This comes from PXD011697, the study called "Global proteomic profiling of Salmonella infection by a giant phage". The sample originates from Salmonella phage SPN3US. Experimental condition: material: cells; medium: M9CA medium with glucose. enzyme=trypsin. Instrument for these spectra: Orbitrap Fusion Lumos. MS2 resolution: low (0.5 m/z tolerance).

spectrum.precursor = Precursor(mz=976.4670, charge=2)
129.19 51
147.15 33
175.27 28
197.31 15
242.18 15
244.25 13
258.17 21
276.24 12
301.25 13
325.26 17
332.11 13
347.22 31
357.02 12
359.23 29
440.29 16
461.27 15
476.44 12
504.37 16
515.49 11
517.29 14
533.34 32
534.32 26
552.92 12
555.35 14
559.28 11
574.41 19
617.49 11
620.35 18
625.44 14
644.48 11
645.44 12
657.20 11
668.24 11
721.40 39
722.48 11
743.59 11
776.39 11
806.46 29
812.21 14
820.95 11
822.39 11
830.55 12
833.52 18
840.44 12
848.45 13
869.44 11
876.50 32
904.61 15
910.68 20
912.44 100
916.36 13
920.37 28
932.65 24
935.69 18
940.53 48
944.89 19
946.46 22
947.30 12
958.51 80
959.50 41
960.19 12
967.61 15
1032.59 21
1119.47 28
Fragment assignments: {"912.44": "y17++", "129.19": "y1-H2O", "721.40": "y7", "147.15": "y1", "533.34": "y5", "876.50": "a8", "347.22": "y3", "920.37": "y9", "1119.47": "y11", "258.17": "y2-H2O", "1032.59": "b9", "833.52": "b7", "620.35": "y6", "504.37": "b4", "967.61": "prec-H2O++", "904.61": "b8", "242.18": "b2", "276.24": "y2", "722.48": "y7 13C"}
Likeliest peptide: KLM[+15.9949]DDTIAQAQTSGEAEK
How sure: confident
Calculated monoisotopic mass: 1950.9204 Da
Precursor mass error: -0.5 ppm
Precursor neutral mass: 1950.919 Da